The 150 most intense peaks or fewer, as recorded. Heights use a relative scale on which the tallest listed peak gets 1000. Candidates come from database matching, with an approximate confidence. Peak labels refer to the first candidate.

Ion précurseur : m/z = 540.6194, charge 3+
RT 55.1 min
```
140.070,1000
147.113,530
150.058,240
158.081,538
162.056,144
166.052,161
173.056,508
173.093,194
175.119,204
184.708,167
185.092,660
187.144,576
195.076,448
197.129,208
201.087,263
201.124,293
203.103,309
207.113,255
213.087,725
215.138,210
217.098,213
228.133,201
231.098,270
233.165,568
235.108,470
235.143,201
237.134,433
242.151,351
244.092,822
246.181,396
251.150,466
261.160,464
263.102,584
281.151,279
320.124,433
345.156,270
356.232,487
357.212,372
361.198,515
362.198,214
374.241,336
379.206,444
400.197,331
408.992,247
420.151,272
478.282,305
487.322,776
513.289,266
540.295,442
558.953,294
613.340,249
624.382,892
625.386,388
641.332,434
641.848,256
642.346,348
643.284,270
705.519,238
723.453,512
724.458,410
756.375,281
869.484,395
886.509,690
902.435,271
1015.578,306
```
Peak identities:
624.38  y5
244.09  DGA internal
487.32  y4
213.09  b2-18
886.51  y7
147.11  y1
723.45  y6
356.23  y3-18
379.21  HLQ internal
320.12  FDG internal
724.46  y6 M+1
246.18  y2
869.48  y7-17
625.39  y5 M+1
357.21  y3-17
374.24  y3
400.20  YVH internal
203.10  a2
231.10  b2
Best candidate: ETIFDGAYVHLQVK
Conf.: 99%
Calculated mass: 1618.8355 Da
Error: +0.5 ppm
Share of listed intensity explained: 38%
Cleavages seen: 8 of 13
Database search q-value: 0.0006
Protein match: Phosphatidylglycerol/phosphatidylinositol transfer protein (MMYC01_208010, A0A175VV36)
Organism: Madurella mycetomatis
Neutral mass: 1618.836 Da
Order taken from the database: E1-T2, I3-A7

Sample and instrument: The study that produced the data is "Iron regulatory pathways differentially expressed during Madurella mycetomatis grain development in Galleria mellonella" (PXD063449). Sample origin: Madurella mycetomatis. Recorded for this sample: strain: MM55; material: mycelia; treatment: iron limitation; time: 7 days; medium: iron-deplete yeast nitrogen base with glucose and glutamine, pH 6.5; extract: SDS lysate, FASP tryptic digest. Proteins were subjected to digestion with trypsin. Run on Q Exactive, fragmented with HCD.